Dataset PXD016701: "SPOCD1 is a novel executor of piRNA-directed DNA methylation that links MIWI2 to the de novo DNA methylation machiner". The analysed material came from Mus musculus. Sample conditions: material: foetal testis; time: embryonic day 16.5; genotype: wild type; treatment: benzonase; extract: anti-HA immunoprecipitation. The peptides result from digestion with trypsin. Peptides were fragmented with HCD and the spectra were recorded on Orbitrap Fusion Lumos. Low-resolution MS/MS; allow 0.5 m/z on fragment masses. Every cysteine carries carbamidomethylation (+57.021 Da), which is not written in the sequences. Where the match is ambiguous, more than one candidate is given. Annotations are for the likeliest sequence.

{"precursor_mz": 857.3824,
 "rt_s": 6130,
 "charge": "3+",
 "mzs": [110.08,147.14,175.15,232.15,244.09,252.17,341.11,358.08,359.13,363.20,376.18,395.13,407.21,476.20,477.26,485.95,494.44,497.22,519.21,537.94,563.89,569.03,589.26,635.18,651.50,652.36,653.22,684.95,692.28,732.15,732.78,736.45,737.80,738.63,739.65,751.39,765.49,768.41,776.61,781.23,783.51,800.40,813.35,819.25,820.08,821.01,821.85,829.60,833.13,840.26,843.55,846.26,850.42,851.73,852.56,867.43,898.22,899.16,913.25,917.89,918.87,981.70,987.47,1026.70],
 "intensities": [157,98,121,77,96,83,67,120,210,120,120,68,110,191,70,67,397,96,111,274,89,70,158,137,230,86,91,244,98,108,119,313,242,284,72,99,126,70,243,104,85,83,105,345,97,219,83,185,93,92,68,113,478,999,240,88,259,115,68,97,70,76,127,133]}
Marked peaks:
110.08,imm H
175.15,y1
232.15,y2
244.09,b3
341.11,b4-18
359.13,b4
363.20,y3
476.20,y4
477.26,y4 13C
494.44,y8^2+
519.21,b5
537.94,y9^2+
589.26,y5
635.18,b11^2+
651.50,y11^2+
684.95,y17^3+
692.28,b12^2+
736.45,y6
765.49,y13^2+
776.61,y19^3+
783.51,b14-18^2+
819.25,y21^3+
829.60,y14^2+
850.42,y7
898.22,y15^2+
913.25,b8
917.89,b16^2+
987.47,y8
1026.70,y17^2+
Candidate sequences:
* N(deam)GADCPCHQLDNLSHNFLIMGR, very strong, 98%
PTMs: deamidation on N1
Chemical formula: C106H164N34O35S3
Monoisotopic mass: 2569.1260 Da
Explained intensity: 52%
Cleavages seen: 18 of 21
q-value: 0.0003
Neutral mass: 2569.125 Da
Residues the ladder does not order: G2-A3, P6-C7, L10-D11